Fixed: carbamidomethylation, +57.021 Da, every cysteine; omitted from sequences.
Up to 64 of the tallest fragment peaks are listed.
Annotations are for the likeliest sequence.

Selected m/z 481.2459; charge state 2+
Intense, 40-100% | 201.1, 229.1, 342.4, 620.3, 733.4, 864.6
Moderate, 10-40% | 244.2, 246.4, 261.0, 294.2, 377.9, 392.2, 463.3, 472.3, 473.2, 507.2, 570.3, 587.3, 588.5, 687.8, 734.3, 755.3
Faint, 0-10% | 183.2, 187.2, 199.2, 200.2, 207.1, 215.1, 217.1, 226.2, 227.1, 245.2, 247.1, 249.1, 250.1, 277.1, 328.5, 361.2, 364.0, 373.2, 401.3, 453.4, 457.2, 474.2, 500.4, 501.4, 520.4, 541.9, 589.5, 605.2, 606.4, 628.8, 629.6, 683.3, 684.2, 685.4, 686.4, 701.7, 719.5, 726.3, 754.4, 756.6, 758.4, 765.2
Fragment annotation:
261.0 y2 +NK
392.2 y3 +M
507.2 y4 +D
620.3 y5 +I
733.4 y6 +L
864.6 y7 +M
229.1 b2 +PM
570.3 b5 +LID
244.2 y2-NH3
683.3 b6-H2O
201.1 a2
472.3 p-H2O++
734.3 y6 M+1
Best candidate: PMLIDMNK (99%)
Mods: none
Chemical formula: C41H72N10O12S2
Bond coverage: 6 of 7
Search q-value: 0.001
Source protein: Plectin (Plec, Q9QXS1)
Taxon: Mus musculus
Order not fixed by the main ion series: N7-K8

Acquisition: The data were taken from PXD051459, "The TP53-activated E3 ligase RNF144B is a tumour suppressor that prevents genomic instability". Organism of origin: Mus musculus. Sample details: material: oncogene-expressing (E1A, HRas G12V) mouse embryonic fibroblasts; genotype: control shRNA (Renilla); medium: DMEM with 10% FBS. Peptides were generated by digestion with trypsin. Spectra from Orbitrap Eclipse, fragmentation method HCD. Fragment m/z values are accurate only to about 0.5.